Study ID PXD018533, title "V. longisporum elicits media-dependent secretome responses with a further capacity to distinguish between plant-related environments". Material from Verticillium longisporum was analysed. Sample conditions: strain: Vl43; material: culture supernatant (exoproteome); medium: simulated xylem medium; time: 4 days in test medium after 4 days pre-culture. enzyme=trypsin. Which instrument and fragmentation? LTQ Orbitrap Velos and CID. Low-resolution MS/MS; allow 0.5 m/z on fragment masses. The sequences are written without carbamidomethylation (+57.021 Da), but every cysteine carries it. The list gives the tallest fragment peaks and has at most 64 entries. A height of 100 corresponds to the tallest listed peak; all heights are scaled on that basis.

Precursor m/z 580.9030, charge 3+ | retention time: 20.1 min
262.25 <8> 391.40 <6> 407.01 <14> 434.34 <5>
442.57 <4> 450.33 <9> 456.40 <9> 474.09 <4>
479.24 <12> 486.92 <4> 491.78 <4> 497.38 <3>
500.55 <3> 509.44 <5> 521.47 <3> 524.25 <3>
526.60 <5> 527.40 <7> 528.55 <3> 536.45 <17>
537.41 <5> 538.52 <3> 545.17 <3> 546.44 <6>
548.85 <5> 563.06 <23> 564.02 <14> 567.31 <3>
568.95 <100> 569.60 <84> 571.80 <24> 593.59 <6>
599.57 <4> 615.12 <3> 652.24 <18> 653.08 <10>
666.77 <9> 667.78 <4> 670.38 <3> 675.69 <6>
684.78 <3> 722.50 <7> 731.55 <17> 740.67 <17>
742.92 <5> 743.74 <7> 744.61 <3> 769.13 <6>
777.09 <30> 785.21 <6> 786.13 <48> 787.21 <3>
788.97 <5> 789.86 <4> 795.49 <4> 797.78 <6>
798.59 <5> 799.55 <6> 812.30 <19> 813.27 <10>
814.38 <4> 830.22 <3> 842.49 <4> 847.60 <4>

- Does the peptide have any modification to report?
  None to report.

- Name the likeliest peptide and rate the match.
  AVSHMGSDGSCNFEDK (firm)

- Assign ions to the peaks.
  y2 262.25, y5 652.24, y6 812.30, y7++ 450.33, y14++ 786.13, b7 670.38, b8 785.21, b14++ 740.67, b10-H2O++ 456.40, b13-H2O++ 666.77, b14-H2O++ 731.55, y9++ or b11-H2O++ 536.45, y6 13C 813.27

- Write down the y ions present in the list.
  y2, y5, y6, y7 and y14.

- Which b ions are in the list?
  b7, b8 and b14.

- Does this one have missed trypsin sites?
  No missed sites.